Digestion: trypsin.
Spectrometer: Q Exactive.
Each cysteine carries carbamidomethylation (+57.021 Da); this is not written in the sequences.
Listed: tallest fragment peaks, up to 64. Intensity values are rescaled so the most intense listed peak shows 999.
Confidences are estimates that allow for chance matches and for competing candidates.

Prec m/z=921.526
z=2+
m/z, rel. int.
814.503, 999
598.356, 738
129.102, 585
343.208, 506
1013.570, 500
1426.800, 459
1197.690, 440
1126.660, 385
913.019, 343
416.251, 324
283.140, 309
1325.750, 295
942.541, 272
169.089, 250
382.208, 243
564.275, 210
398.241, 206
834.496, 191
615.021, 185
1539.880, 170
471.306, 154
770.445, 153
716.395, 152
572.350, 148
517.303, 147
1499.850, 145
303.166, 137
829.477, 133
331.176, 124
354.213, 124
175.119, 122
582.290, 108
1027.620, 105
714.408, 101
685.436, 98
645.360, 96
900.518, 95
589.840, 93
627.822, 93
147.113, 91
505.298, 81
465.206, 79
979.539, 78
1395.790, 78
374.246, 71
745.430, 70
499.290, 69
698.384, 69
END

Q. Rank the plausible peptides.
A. SSKLTQALAEQLTKPAR [0.99]

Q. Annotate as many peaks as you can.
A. 175.119 = y1, 303.166 = b3, 343.208 = y3, 398.241 = b4-H2O, 416.251 = b4, 471.306 = y4, 499.290 = b5-H2O, 517.303 = b5, 572.350 = y5, 645.360 = b6, 685.436 = y6, 698.384 = b7-H2O, 716.395 = b7, 770.445 = y14²⁺, 829.477 = b8, 834.496 = y15²⁺, 900.518 = b9, 913.019 = parent-NH3²⁺, 942.541 = y8, 1013.570 = y9, 1126.660 = y10, 1197.690 = y11, 1325.750 = y12, 1426.800 = y13, 1499.850 = b14, 1539.880 = y14